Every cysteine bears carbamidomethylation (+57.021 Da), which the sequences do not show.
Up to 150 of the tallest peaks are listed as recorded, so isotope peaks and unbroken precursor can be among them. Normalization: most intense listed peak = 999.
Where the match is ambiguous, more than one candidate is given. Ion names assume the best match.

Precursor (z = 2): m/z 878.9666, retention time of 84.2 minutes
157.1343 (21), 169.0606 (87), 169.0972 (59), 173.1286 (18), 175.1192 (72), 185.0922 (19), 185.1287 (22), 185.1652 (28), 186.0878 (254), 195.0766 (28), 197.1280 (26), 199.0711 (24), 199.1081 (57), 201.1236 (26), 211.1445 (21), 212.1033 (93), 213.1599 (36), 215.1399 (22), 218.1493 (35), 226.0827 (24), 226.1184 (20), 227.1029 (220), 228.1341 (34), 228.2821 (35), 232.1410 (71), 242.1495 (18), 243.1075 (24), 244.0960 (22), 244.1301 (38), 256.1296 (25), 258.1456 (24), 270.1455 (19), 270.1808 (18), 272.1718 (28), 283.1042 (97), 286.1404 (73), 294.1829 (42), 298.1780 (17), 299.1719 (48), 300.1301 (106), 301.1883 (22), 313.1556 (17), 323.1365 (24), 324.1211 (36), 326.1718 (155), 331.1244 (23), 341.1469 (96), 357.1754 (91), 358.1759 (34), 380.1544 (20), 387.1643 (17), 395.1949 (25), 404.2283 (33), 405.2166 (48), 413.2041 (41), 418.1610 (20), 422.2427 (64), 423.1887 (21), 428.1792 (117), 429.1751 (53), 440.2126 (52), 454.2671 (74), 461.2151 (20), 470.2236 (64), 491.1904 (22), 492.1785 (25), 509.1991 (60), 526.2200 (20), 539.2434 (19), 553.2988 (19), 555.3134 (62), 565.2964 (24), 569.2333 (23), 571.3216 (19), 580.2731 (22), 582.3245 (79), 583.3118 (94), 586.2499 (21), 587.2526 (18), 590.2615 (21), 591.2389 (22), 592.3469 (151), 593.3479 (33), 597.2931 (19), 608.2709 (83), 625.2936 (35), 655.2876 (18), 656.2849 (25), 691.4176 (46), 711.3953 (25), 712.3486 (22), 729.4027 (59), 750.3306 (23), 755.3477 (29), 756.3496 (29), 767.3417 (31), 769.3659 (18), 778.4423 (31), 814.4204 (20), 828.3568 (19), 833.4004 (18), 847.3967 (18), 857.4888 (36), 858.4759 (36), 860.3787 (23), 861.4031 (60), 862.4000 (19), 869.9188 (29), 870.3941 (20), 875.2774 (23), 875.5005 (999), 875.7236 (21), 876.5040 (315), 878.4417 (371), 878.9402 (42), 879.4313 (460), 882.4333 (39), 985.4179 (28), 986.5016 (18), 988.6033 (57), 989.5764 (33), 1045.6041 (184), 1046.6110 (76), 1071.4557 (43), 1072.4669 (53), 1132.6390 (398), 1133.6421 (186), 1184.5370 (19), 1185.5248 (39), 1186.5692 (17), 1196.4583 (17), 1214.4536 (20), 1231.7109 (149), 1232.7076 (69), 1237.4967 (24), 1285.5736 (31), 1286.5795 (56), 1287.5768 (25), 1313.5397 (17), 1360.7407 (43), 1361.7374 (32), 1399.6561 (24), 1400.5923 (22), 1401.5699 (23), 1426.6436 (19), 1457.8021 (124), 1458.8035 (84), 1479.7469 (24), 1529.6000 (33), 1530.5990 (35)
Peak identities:
  294.1829 y2+
  422.2427 y3+
  592.3469 y4+
  691.4176 y5+
  778.4423 y6+
  875.5005 y7+
  1045.6041 y9+
  1132.6390 y10+
  1231.7109 y11+
  1360.7407 y12+
  1457.8021 y13+
  729.4027 y13++
  186.0878 b2+
  300.1301 b3+
  526.2200 b5+
  625.2936 b6+
  882.4333 b9+
  404.2283 y3-H2O+
  405.2166 y3-NH3+
  857.4888 y7-H2O+
  858.4759 y7-NH3+
  169.0606 b2-NH3+
  283.1042 b3-NH3+
  380.1544 b4-NH3+
  509.1991 b5-NH3+
  608.2709 b6-NH3+
  185.0922 int(PS)
  199.1081 int(PE-CO)
  211.1445 int(IP)
  212.1033 int(NP)
  226.1184 int(VSG-H2O)
  227.1029 int(PE)
  243.1075 int(QN)
  244.1301 int(VSG)
  258.1456 int(SGI)
  270.1808 int(VK(+42.01))
  298.1780 int(IPS)
  299.1719 int(K(+42.01)Q)
  323.1365 int(NPE-H2O)
  326.1718 int(PEV)
  341.1469 int(NPE)
  413.2041 int(PEVS)
  440.2126 int(NPEV)
  454.2671 int(PSVK(+42.01))
  470.2236 int(PEVSG)
  582.3245 int(PSVK(+42.01)Q)
  583.3118 int(PEVSGI)
  593.3479 y4+ isotope
  876.5040 y7+ isotope
  1046.6110 y9+ isotope
  1133.6421 y10+ isotope
  1232.7076 y11+ isotope
  1361.7374 y12+ isotope
  1458.8035 y13+ isotope
Best match: GQNPEVSGIPSVK(+42.01)QFK
Reliability: probable
Modifications: acetylation on K13 | Theoretical neutral mass: 1755.9155 Da | Precursor error: +1.8 ppm | Matched intensity: 59% | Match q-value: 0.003 | Observed mass: 1755.919 Da

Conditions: The sample was taken from Bombyx mori. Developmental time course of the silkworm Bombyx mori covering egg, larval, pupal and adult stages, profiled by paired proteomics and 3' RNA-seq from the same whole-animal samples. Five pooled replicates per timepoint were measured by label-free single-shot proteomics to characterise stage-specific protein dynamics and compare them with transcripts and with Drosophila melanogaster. The sample: material: whole animal; time: egg, freshly laid (white); stage: egg. The sample was digested using trypsin. The instrument was Orbitrap Exploris 480, and the fragmentation method was HCD.